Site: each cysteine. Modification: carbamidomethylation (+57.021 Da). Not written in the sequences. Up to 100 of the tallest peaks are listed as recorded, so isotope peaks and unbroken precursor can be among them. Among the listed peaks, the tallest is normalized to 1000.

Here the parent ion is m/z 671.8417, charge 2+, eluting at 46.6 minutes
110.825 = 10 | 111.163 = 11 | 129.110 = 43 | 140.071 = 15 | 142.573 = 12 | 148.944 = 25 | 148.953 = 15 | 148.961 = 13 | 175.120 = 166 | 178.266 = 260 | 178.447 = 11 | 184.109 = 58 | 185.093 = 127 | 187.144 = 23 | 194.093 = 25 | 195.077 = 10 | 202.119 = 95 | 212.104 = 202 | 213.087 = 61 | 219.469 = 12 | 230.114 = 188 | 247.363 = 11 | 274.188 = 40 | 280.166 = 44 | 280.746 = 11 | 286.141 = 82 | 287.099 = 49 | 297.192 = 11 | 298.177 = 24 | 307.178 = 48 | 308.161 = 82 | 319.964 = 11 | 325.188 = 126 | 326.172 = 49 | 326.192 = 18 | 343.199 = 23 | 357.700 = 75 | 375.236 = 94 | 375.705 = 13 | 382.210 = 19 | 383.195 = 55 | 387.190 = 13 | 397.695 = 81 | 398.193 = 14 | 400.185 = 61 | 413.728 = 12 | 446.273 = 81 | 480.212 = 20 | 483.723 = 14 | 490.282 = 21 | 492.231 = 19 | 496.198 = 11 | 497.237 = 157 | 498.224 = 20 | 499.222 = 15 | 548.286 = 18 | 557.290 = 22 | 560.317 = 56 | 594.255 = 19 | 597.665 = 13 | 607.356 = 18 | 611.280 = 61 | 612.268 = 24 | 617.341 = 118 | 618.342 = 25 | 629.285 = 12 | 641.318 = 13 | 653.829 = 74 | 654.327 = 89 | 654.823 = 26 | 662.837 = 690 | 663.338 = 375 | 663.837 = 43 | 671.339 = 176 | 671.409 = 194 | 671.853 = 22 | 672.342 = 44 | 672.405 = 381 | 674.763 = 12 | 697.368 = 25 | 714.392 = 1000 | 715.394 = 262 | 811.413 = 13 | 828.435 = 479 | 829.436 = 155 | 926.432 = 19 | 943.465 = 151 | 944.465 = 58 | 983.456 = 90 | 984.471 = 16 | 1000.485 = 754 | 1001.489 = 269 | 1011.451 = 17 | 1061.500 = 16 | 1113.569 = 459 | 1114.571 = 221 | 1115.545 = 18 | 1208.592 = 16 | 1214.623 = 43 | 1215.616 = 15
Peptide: QTIGDNPGNATVR, 99%
Mass error: +3.8 ppm | Share of listed intensity explained: 76% | Source protein: Hypothetical conserved protein (RHE_CH03055, Q2K5R4) | Protein positions: 534-546 | Precursor neutral mass: 1341.669 Da | Order not shown by the fragments: none
Interpreted peaks: 175.120 is y1+ +R | 274.188 is y2+ +V | 375.236 is y3+ +T | 446.273 is y4+ +A | 560.317 is y5+ +N | 617.341 is y6+ +G | 714.392 is y7+ +P | 357.700 is y7++ | 828.435 is y8+ +N | 943.465 is y9+ +D | 1000.485 is y10+ +G | 1113.569 is y11+ +I | 557.290 is y11++ | 1214.623 is y12+ +T | 230.114 is b2+ +QT | 343.199 is b3+ +I | 629.285 is b6+ +GDN | 697.368 is y7-NH3+ | 811.413 is y8-NH3+ | 926.432 is y9-NH3+ | 983.456 is y10-NH3+ | 492.231 is y10-NH3++ | 548.286 is y11-H2O++ | 212.104 is b2-H2O+ | 213.087 is b2-NH3+ | 325.188 is b3-H2O+ | 326.172 is b3-NH3+ | 382.210 is b4-H2O+ | 383.195 is b4-NH3+ | 497.237 is b5-H2O+ | 498.224 is b5-NH3+ | 611.280 is b6-H2O+ | 612.268 is b6-NH3+ | 202.119 is a2+ | 662.837 is parent-H2O++ | 286.141 is internal IGD | 287.099 is internal GDN | 387.190 is internal TIGD | 400.185 is internal IGDN | 326.192 is b3-H2O+ isotope | 618.342 is y6+ isotope | 663.338 is parent-H2O++ isotope | 663.837 is parent-H2O++ 2nd isotope | 715.394 is y7+ isotope | 829.436 is y8+ isotope | 944.465 is y9+ isotope | 1001.489 is y10+ isotope | 1114.571 is y11+ isotope

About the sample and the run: Origin (species): Rhizobium etli CFN 42. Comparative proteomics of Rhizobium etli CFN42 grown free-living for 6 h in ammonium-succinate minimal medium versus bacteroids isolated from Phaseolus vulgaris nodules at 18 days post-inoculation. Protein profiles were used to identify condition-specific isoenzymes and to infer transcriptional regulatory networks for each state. Sample conditions: strain: CFN42; material: bacteroids from root nodules; setting: symbiosis with Phaseolus vulgaris; time: 18 days post-inoculation. Digestion: trypsin. Instrument: LTQ (fragmentation by HCD).